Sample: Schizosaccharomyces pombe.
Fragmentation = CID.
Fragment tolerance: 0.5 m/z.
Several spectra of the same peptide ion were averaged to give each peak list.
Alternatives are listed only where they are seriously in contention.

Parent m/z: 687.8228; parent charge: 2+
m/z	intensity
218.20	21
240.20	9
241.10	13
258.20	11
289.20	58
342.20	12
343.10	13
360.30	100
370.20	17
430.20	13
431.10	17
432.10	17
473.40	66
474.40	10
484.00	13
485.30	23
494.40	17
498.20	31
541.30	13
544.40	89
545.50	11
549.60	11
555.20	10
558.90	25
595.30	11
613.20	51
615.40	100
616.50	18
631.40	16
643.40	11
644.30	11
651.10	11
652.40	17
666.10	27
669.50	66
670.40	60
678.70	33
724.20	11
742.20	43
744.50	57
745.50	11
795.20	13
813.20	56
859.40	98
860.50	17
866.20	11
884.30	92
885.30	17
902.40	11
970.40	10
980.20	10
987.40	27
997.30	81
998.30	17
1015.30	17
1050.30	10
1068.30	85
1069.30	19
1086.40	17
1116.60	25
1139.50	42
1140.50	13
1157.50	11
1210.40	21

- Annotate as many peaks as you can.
  218.20: y2
289.20: y3
360.30: y4
473.40: y5
544.40: y6
615.40: y7
744.50: y8
859.40: y9
494.40: y10²⁺
1116.60: y11
558.90: y11²⁺
631.40: b5
902.40: b8
1086.40: b10
1157.50: b11
342.20: y4-H2O
241.10: b2-H2O
370.20: b3-H2O
498.20: b4-H2O
613.20: b5-H2O
1139.50: b11-H2O
678.70: p-H2O²⁺
474.40: y5 isotope
545.50: y6 isotope
616.50: y7 isotope
745.50: y8 isotope
860.50: y9 isotope

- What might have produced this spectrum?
  EEEQDEAALAAAK, near certain

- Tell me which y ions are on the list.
  y2, y3, y4, y5, y6, y7, y8, y9, y10 and y11.